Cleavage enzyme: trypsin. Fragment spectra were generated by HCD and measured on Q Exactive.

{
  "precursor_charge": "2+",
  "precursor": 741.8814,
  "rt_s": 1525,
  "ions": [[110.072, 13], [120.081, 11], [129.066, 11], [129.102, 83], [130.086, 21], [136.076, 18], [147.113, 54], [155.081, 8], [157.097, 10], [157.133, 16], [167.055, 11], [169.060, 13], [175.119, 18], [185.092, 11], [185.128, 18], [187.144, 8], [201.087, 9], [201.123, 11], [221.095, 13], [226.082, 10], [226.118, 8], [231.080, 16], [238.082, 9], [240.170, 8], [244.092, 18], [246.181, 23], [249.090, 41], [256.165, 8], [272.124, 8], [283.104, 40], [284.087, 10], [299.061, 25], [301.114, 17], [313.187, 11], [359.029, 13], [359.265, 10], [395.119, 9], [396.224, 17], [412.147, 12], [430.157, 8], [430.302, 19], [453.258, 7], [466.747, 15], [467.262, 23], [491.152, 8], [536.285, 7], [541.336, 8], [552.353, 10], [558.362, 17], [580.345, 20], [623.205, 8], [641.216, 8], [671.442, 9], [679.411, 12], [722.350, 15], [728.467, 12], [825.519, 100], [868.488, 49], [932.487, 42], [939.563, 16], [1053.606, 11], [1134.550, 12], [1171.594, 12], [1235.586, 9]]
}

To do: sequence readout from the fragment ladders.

The precursor sits at m/z 741.8814 with charge 2+, so the neutral mass is 1481.748 Da.

y ions: C-terminus first, starting mass water plus a proton (19.018):
y1 147.113: +128.095 = K
y2 246.181: +99.068 = V
y3 359.265: +113.084 = L/I
y4 430.302: +71.037 = A
y5 558.362: +128.060 = Q
y6 671.442: +113.080 = L/I
y7 728.467: +57.025 = G
y8 825.519: +97.052 = P
y9 939.563: +114.044 = N
y10 1053.606: +114.043 = N
Taking the last y ion from MH+ leaves 429.15 = unidentified residues

Start at 1.007 (a proton) and follow the b series from the N-terminus:
b 301.114: +300.107 = a gap (could be H + Y, or N + W, in either order)
b 430.157: +129.043 = E

Combined: [gap 300.107]ENNPGLQALVK. These steps give only the mass of each gap. Leu and Ile weigh the same, so both are written L.

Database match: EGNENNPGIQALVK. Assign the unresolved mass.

300.107 Da is EGN, whose residues add up to 300.107.
The peptide's calculated mass is 1481.747 Da.

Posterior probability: 0.99
Assigned peaks:
825.519	y8
129.102	y1-H2O
147.113	y1
283.104	b3-H2O
467.262	int(PGIQA)
246.181	y2
130.086	y1-NH3
580.345	int(PGIQAL)
430.302	y4
301.114	b3
396.224	int(PGIQ)
558.362	y5
939.563	y9
169.060	b2-H2O
412.147	b4-H2O
728.467	y7
1053.606	y10
313.187	int(IQA)
359.265	y3
284.087	b3-NH3
671.442	y6
430.157	b4
541.336	y5-NH3
641.216	b6-NH3
Further peaks fit a co-eluting peptide: M[Oxidation]TTSDPIADM[Oxidation]LTR (2+, m/z 742.34): y1 175.119, b2 249.090, y4 536.285, y6 722.350, y8 932.487, y10 1134.550, y11 1235.586